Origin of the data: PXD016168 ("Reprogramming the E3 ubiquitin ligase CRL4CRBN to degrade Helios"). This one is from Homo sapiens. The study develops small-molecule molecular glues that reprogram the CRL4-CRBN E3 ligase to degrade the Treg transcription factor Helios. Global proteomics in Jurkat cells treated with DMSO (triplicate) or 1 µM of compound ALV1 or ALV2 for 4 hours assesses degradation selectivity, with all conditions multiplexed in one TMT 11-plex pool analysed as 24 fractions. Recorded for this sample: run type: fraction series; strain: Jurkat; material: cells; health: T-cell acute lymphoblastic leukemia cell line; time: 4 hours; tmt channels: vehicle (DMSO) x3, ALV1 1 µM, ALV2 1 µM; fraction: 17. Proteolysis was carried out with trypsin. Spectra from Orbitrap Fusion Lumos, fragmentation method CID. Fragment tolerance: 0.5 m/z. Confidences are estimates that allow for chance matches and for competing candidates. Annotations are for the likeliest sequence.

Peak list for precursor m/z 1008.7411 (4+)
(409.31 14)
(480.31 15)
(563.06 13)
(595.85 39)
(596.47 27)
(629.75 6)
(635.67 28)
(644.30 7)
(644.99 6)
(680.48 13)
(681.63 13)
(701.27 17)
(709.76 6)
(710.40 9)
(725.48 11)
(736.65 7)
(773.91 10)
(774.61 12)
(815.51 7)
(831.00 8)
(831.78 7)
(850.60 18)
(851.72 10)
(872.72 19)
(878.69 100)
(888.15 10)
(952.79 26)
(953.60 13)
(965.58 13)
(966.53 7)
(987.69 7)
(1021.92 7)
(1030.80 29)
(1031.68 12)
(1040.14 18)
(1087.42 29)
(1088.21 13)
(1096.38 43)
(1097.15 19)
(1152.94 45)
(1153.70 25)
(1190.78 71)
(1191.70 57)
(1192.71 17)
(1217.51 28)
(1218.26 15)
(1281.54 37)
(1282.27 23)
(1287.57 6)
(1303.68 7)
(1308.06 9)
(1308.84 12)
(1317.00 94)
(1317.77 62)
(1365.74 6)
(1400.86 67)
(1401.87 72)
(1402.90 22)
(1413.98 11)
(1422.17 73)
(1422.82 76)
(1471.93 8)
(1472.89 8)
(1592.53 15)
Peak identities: y3+ = 409.31 | y4+ = 480.31 | b9++ = 563.06 | y11++ = 595.85 | b10++ = 644.30 | y6+ = 680.48 | y19+++ = 681.63 | y14++ = 736.65 | b12++ = 773.91 | b6+ = 815.51 | b13++ = 831.00 | y8+ = 850.60 | y8+ M+1 = 851.72 | b14++ = 888.15 | b15++ or b7+ = 952.79 | y9+ = 965.58 | y9+ M+1 = 966.53 | b17-H2O++ = 1030.80 | b18++ = 1096.38 | b19++ = 1152.94 | y11+ = 1190.78 | y11+ M+1 = 1191.70 | b20++ = 1217.51 | b21++ = 1281.54 | b10+ = 1287.57 | y12+ = 1303.68 | b22++ = 1317.00 | y13+ = 1400.86 | y14+ = 1471.93 | y14+ M+1 = 1472.89
Best candidate: (+229.16)-AQNNSAHGDYMQNNESSLIEQAPIPQDGLTVAPHR
Estimated probability: 99%
Lower-ranked matches: nothing close
Precursor error: -1.0 ppm | Bonds covered: 19 of 34 | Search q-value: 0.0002 | Measured neutral mass: 4030.935 Da | Residues whose order the peaks leave open: A1-A6, H7-D9, M11-Q12, E15-S16, S17-L18, P25-Q26, G28-L29, T30-V31, P33-R35